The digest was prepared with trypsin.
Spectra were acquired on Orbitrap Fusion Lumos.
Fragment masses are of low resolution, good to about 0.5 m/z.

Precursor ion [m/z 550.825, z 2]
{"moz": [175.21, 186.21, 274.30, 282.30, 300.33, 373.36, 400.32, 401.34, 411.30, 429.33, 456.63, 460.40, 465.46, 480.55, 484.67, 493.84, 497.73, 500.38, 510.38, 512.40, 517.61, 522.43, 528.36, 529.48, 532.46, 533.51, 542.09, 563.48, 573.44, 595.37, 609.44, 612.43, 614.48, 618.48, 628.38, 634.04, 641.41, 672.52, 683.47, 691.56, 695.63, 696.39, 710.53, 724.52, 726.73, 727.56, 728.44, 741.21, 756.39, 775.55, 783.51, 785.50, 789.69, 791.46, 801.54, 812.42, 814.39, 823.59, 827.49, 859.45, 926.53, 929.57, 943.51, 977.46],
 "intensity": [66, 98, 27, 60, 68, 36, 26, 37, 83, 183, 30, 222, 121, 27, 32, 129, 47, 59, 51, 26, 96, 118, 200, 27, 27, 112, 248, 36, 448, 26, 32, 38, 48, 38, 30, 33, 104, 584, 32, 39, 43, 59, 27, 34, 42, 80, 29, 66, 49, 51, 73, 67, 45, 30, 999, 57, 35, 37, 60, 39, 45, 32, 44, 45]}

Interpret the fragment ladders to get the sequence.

The 2+ precursor at m/z 550.825 corresponds to a neutral mass of 1099.635 Da.

y series from the C-terminal end, starting value H2O + H+ (19.018):
y1 175.21: +156.19 = R
y2 274.30: +99.09 = V
y3 373.36: +99.06 = V
y4 460.40: +87.04 = S
y5 573.44: +113.04 = L/I
y6 672.52: +99.08 = V
y7 801.54: +129.02 = E
y8 929.57: +128.03 = K/Q
From the last y ion to the whole peptide (MH+): 171.07 = a mass that would fit G + N

The b-ion series, read from the N-terminus, with a start of 1.007 (one proton):
b 300.33: +299.32 = a mass that would fit L/I + W
b 429.33: +129.00 = E
b 528.36: +99.03 = V
b 641.41: +113.05 = L/I
b 827.49: +186.08 = a mass that would fit W, or A + D, or E + G, or S + V
b 926.53: +99.04 = V
From the last b ion to the whole peptide (MH+, less water): 156.10 = R

The steps fix {171.07}(K/Q)EVLSVVR, where a mass stands for residues that they leave open. I and L are not distinguished.

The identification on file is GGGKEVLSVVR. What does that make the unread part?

- GGG: calculated 171.064, observed 171.07
The peptide's calculated mass is 1099.635 Da.

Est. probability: 99%
Fragment ions:
y(7): 801.54
y(6): 672.52
y(5): 573.44
parent-H2O^2+: 542.09
y(4): 460.40
b(6): 528.36
b(5): 429.33
y(9)^2+: 493.84
y(8)^2+: 465.46
y(10)^2+: 522.43
b(7): 641.41
b(5)-H2O: 411.30
y(7)-H2O: 783.51
b(4): 300.33
y(1): 175.21
b(4)-H2O: 282.30
b(9): 827.49
a(6): 500.38
b(6)-H2O: 510.38
b(10): 926.53
y(3): 373.36
y(8): 929.57
b(8)-H2O: 710.53
b(6) isotope: 529.48
y(2): 274.30